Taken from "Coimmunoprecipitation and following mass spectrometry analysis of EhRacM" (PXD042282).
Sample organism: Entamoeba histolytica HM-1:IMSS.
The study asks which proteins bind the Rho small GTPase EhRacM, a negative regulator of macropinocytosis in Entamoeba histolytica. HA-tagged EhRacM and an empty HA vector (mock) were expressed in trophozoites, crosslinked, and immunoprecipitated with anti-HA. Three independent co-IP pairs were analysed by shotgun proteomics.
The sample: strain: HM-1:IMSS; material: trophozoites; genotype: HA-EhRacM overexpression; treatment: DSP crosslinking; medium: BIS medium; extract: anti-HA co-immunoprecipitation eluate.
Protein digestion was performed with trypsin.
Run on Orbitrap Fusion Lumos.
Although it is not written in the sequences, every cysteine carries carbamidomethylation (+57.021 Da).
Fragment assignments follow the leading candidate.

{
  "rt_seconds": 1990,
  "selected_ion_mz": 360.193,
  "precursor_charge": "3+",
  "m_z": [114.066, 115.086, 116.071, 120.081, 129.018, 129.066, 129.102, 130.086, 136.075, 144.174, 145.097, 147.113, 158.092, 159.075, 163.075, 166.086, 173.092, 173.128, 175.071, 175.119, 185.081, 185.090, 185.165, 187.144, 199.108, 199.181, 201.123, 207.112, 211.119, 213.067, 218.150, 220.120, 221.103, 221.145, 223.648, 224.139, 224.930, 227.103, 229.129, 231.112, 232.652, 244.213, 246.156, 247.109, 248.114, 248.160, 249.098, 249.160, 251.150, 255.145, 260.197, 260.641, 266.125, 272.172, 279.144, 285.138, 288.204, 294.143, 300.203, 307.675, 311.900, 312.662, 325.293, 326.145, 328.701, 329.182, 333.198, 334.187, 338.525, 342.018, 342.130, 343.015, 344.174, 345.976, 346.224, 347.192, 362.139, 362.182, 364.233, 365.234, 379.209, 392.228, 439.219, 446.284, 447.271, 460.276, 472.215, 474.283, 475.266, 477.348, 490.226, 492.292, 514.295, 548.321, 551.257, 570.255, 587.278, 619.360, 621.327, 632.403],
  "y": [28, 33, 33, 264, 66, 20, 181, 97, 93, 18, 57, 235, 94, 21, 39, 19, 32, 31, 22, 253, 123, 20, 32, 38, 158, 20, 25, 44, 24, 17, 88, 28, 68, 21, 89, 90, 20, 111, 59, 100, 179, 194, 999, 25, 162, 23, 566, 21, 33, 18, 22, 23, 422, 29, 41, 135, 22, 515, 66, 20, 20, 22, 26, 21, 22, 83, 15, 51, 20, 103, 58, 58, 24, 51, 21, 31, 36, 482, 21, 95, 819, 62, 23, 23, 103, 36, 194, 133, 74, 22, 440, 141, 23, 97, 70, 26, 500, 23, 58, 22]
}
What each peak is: 175.119 y1; 246.156 y2; 490.226 y4; 587.278 y5; 294.143 y5++; 266.125 b2; 379.209 b3; 492.292 b4; 158.092 y1-NH3; 229.129 y2-NH3; 472.215 y4-H2O; 570.255 y5-NH3; 285.138 y5-H2O++; 248.114 b2-H2O; 249.098 b2-NH3; 362.182 b3-NH3; 474.283 b4-H2O; 475.266 b4-NH3; 199.108 internal-PE-CO; 227.103 internal-PE; 251.150 internal-HL; 342.130 internal-PED; 364.233 internal-HLI
Call: QHLIPEDAR
Match probability: 99%
Modified residues: none
Elemental formula: C46H75N15O15
Calculated mass: 1077.5567 Da
Matched intensity: 61%
Bonds covered: 6 of 8
Measured neutral mass: 1077.557 Da
Order not shown by the fragments: Q1-H2, E6-D7